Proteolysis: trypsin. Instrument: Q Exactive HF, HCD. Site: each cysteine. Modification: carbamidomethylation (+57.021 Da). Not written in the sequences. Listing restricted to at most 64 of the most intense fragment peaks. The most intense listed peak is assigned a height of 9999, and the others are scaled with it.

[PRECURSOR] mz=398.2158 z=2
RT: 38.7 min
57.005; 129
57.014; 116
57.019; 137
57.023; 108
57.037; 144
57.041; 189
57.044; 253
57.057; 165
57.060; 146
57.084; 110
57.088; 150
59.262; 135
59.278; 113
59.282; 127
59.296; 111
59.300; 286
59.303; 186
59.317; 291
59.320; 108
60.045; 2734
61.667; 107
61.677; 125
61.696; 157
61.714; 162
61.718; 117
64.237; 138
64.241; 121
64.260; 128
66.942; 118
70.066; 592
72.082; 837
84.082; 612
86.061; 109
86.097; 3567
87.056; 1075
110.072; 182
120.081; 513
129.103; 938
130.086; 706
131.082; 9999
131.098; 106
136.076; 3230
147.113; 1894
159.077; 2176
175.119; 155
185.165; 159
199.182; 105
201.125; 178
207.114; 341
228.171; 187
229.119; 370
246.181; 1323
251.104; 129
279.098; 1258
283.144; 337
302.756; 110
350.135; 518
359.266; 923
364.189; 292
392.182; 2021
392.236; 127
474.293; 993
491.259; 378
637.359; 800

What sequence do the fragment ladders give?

The 2+ precursor ion, m/z 398.2158, has neutral mass 794.417 Da.

y series | from C-terminus | start H2O + H+ (19.018):
y1 147.113: +128.095 = K
y2 246.181: +99.068 = V
y3 359.266: +113.085 = L/I
y4 474.293: +115.027 = D
y5 637.359: +163.066 = Y
Remainder from the last y ion to MH+: 158.07 = a gap that may be A + S, or G + T (this step gives no order)

Sequence with mass gaps: <158.07>YDLVK. Any L could be I.

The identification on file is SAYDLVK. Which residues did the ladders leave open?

158.07: SA, 158.069 by calculation
The whole peptide comes to 794.417 Da, against 794.417 measured.

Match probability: 99%
Peak assignments: 60.045 = a1 | 72.082 = V immonium | 84.082 = K-NH3 immonium | 86.097 = L/I immonium | 129.103 = y1-H2O | 130.086 = y1-NH3 | 131.082 = a2 | 136.076 = Y immonium | 147.113 = y1 | 159.077 = b2 | 201.125 = internal-DL-CO | 228.171 = y2-H2O | 229.119 = internal-DL | 246.181 = y2 | 251.104 = internal-YD-CO | 279.098 = internal-YD | 350.135 = internal-AYD | 359.266 = y3 | 392.182 = internal-YDL | 474.293 = y4 | 637.359 = y5